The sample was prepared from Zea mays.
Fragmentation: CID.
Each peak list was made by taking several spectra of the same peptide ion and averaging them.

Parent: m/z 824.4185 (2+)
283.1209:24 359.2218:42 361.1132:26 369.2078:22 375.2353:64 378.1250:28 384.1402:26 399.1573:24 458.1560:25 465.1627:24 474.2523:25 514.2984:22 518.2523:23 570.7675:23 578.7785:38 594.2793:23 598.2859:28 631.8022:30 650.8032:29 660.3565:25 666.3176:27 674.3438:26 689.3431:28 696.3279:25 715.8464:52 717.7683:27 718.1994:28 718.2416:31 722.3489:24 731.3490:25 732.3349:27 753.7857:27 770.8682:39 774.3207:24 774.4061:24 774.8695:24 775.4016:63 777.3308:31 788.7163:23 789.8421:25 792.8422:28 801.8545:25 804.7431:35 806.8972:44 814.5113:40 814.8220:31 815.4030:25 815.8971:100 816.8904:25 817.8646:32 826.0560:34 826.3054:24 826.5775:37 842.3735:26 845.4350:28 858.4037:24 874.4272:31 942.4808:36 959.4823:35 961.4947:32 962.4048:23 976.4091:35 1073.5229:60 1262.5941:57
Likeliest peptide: VSSISTNNANEGVSIR
Probability correct: 0.99
Modified residues: none | Elemental formula: C66H114N22O27 | Intensity explained: 31%
Matched peaks: 815.8971: p-NH3++, 375.2353: y_3+, 1073.5229: y_10+, 578.7785: y_11-H2O++, 942.4808: y_9-NH3+, 959.4823: y_9+, 874.4272: b_9+, 689.3431: b_7+, 845.4350: y_8+, 474.2523: b_5+, 731.3490: y_14++, 660.3565: y_6+, 815.4030: p-H2O++, 774.4061: y_7+, 774.8695: y_15++, 722.3489: y_14-H2O++, 514.2984: y_5-NH3+, 369.2078: b_4-H2O+